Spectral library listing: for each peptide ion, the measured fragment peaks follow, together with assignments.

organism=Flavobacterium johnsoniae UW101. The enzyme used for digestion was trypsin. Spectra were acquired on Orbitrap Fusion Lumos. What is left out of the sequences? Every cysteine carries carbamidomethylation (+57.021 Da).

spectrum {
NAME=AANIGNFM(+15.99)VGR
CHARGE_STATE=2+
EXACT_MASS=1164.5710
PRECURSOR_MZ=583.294
1024.507:7.52
921.458:6.91
909.459:19.98 <y8>
850.427:12.46
845.462:16.39 <y8-CH4SO>
842.362:9.59
796.377:100.00 <y7>
791.425:6.70
749.392:7.37
739.355:12.38 <y6>
732.379:83.45 <y7-CH4SO>
675.356:12.98 <y6-CH4SO>
625.316:13.02 <y5>
548.304:12.85
541.528:6.04
478.879:7.49
470.433:5.88
421.689:6.90
410.202:6.99 <b5-NH3>
342.213:11.85
339.165:6.10
331.210:7.09 <y3>
299.737:6.76
257.124:42.77 <b3>
244.165:22.66
238.377:5.20
232.141:12.35 <y2>
228.134:10.92
212.103:7.27
201.124:6.34
200.139:25.66
186.088:8.81
175.119:12.40 <y1>
170.092:4.76
169.405:4.93
157.306:4.93
157.109:5.85 <y1-H2O>
155.525:4.98
155.518:4.71
147.113:6.71
143.081:18.29 <b2>
142.393:4.41
136.075:6.50
129.102:16.00
120.080:13.20 <Imm-F>
117.223:3.99
115.086:7.23 <a2>
114.091:6.96
110.071:8.78
108.019:3.52
}
Conf.: 99%

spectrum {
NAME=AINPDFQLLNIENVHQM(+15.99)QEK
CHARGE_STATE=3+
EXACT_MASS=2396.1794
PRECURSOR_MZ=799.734
1894.360:18.87
1504.421:18.97
1498.725:18.42 <y12>
1435.752:22.97
1434.730:20.59 <y12-CH4SO>
1385.654:46.26 <y11>
1321.652:32.52 <y11-CH4SO>
1271.599:40.82 <y10>
1207.609:24.65 <y10-CH4SO>
1158.525:28.76 <y9>
1094.525:29.64 <y9-CH4SO>
1050.018:26.78 <y17++>
1029.474:35.11 <y8>
915.422:17.08 <y7>
904.417:16.32
893.514:28.98
861.937:21.75 <y14-NH3++>
816.366:64.16 <y6>
811.400:21.01
806.411:27.17 <y13++>
774.917:22.24
752.368:26.37 <y6-CH4SO>
750.369:20.91
718.370:16.74
700.680:17.33
693.326:20.68 <y11++>
679.308:33.69 <y5>
661.328:32.40 <y11-CH4SO++>
633.313:17.08
601.301:21.00 <int. PDFQL>
551.247:22.22 <y4>
533.968:15.56
488.215:47.19 <int. PDFQ>
470.205:18.37
443.475:16.20
429.278:15.47
377.181:17.90
299.171:27.71 <b3>
285.015:15.60
276.135:17.04 <int. FQ>
256.130:20.37
231.863:12.55
228.134:26.44 <int. IN>
228.064:14.53
213.087:29.08 <int. PD>
212.103:16.28 <int. NP>
196.564:12.27
194.970:11.25
191.300:12.43
185.128:80.62 <b2>
157.133:100.00 <a2>
156.398:12.70
}
Conf.: 99%